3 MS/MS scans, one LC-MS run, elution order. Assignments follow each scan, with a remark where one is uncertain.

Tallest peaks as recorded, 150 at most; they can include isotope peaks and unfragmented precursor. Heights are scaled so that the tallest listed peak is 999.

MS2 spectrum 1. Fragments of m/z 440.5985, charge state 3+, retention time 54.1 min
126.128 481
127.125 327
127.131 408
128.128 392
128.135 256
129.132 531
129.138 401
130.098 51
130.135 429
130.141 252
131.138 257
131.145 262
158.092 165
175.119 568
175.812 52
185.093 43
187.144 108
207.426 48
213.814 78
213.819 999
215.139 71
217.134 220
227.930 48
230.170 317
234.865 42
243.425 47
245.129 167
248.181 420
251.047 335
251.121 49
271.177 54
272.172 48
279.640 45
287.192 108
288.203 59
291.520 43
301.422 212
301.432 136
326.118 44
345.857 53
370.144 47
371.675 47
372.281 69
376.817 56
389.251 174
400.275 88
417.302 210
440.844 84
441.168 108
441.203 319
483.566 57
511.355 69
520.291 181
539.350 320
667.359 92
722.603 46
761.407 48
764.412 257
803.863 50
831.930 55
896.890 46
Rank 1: [+229.1629]-GLRPFMTIR, 99%
Protein: Receptor-type tyrosine-protein phosphatase T (Ptprt, Q99M80) | Protein positions: 455-463
Ions assigned: y1 = 175.119, y2 = 288.203, y3 = 389.251, y4 = 520.291, y5 = 667.359, y6 = 764.412, b1 = 287.192, b2 = 400.275, y1-NH3 = 158.092, y2-NH3 = 271.177, b3-NH3 = 539.350, a2 = 372.281, cleaved tag = 230.170, reporter = 126.128, reporter = 127.125, reporter = 127.131, reporter = 128.128, reporter = 128.135, reporter = 129.132, reporter = 129.138, reporter = 130.135, reporter = 130.141, reporter = 131.138, reporter = 131.145

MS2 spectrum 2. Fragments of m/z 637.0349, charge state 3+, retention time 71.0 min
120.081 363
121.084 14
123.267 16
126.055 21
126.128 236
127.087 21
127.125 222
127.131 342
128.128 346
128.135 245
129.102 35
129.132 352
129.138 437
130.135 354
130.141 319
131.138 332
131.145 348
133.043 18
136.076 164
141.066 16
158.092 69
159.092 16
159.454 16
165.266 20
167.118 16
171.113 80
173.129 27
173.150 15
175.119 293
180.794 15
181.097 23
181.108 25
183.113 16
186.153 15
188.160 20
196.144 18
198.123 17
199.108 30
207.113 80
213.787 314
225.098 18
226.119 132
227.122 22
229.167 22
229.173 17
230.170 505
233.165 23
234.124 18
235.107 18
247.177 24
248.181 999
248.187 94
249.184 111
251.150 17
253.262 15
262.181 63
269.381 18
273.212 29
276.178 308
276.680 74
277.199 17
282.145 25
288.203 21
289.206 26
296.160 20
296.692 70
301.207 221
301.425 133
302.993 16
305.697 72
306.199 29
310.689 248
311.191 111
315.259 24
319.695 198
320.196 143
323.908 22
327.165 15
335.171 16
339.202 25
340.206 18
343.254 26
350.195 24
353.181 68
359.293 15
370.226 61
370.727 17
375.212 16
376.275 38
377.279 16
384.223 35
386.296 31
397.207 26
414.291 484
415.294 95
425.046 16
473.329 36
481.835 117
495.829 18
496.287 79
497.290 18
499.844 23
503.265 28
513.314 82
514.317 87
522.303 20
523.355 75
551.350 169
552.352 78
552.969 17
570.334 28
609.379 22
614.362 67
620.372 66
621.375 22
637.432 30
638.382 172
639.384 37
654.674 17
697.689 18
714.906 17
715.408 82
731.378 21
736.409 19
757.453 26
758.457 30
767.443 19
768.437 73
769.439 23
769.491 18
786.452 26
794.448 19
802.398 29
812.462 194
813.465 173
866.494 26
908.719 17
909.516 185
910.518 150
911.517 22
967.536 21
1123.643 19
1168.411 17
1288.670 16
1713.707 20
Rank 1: no reliable match
Some peaks fit a peptide that may have been co-isolated: [+229.1629]-ALHSFITPPTTPQLR (3+), giving y1 = 175.119, y2 = 288.203, b2 = 414.291, y4 = 513.314, b3 = 551.350, y5 = 614.362, b4 = 638.382, y6 = 715.408, y7 = 812.462, y8 = 909.516, y10 = 1123.643

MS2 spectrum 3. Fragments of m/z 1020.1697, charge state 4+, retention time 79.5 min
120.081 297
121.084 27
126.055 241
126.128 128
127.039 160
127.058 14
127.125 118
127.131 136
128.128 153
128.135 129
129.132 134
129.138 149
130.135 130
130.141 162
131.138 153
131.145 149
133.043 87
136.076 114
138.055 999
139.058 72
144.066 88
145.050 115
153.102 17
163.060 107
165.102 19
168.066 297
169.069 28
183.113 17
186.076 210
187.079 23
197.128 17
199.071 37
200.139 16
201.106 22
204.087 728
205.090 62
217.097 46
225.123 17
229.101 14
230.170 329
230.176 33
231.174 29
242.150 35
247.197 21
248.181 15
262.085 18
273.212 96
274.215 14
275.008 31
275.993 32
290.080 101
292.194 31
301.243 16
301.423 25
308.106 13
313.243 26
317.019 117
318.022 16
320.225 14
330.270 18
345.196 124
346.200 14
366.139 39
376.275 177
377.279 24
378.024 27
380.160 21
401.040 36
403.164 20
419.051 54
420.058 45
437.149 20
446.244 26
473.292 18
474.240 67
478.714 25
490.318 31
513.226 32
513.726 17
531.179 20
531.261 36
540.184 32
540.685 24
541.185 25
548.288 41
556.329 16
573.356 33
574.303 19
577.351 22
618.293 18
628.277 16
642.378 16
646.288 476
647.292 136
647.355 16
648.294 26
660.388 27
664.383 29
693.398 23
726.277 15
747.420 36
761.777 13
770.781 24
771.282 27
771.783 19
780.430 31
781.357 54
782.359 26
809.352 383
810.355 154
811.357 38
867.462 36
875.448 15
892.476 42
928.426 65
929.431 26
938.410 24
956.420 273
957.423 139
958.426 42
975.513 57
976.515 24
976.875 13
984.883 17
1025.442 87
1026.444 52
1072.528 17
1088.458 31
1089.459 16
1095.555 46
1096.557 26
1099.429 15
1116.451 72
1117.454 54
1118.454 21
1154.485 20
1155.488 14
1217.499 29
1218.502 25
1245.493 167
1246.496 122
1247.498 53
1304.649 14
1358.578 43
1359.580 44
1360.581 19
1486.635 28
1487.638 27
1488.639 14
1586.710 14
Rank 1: [+229.1629]-DFEDYGC[+57.0215]AC[+57.0215]RFEM[+15.9949]EGM[+15.9949]PVDESDIC[+57.0215]C[+57.0215]FQHRR, 55%; or other, 45%
Ions assigned: y9^2+ = 646.288, b1 = 345.196, b6 = 956.420, b7 = 1116.451, b6-H2O = 938.410, a6 = 928.426, a7 = 1088.458, immonium F = 120.081, immonium C(cam) = 133.043, immonium Y = 136.076, cleaved tag = 230.170, reporter = 126.128, reporter = 127.125, reporter = 127.131, reporter = 128.128, reporter = 128.135, reporter = 129.132, reporter = 129.138, reporter = 130.135, reporter = 130.141, reporter = 131.138, reporter = 131.145, immonium F iso1 = 121.084, cleaved tag iso1 = 231.174, b1 iso1 = 346.200, a6 iso1 = 929.431, b6 iso1 = 957.423, b6 iso2 = 958.426, a7 iso1 = 1089.459, b7 iso1 = 1117.454, b7 iso2 = 1118.454

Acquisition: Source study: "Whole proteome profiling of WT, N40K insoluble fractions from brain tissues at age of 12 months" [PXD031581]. Sample organism: Mus musculus. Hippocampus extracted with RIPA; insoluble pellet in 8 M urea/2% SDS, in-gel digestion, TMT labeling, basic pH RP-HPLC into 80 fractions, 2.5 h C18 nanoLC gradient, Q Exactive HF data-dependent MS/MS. Sample details: run type: fraction series; material: hippocampus; time: 12 months of age; extract: RIPA-insoluble fraction (8 M urea, 2% SDS); tmt mix: wild type and N40K transgenic; fraction: 30. Protease used: trypsin. Measured on Q Exactive HF (HCD).